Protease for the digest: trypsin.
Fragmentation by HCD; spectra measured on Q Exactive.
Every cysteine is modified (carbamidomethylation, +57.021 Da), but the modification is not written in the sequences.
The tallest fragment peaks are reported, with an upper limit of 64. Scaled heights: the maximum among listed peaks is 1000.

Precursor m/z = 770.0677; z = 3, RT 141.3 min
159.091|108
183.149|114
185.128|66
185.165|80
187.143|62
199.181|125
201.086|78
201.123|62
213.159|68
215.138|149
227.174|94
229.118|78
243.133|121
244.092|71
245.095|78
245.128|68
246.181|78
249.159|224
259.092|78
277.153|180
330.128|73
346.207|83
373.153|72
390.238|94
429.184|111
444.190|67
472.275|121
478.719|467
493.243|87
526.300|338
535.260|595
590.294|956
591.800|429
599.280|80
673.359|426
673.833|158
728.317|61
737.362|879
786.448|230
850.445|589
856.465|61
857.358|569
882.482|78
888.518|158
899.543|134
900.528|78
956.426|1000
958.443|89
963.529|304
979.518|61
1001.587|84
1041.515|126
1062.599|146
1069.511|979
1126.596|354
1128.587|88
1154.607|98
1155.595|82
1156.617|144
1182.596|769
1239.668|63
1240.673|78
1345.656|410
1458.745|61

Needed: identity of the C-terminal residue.
Lysine, K.

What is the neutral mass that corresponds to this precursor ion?
(m/z − 1.00728) × 3 = 2307.181 Da.

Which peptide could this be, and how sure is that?
REPTDEEVLLYILFPM[Oxidation]QAK
Assignment confidence: confident

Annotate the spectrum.
956.426 b8 | 1069.511 b9 | 590.294 y5 | 737.362 y6 | 1182.596 b10 | 535.260 b9^2 | 850.445 y7 | 857.358 b7 | 478.719 b8^2 | 591.800 b10^2 | 673.359 y6-CH4SO | 1345.656 b11 | 1126.596 y9 | 526.300 y5-CH4SO | 963.529 y8 | 786.448 y7-CH4SO | 249.159 internal-LY-CO | 277.153 internal-LY | 1062.599 y9-CH4SO | 1041.515 a9 | 199.181 internal-LL-CO | 429.184 b7^2 | 1154.607 a10 | 390.238 internal-LLY | 227.174 internal-LL | 493.243 y4 | 346.207 y3 | 599.280 b5 | 185.165 internal-VL-CO | 259.092 internal-EE | 1240.673 y10 isotope | 229.118 internal-EV | 245.095 internal-PM[Oxidation] | 373.153 internal-PM[Oxidation]Q | 213.159 internal-VL | 245.128 internal-FP | 444.190 internal-PM[Oxidation]QA | 1239.668 y10 | 201.123 y2-NH3 | 728.317 b6 | 1458.745 b12

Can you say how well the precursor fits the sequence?
The error is -0.3 ppm relative to the theoretical m/z of 770.0680.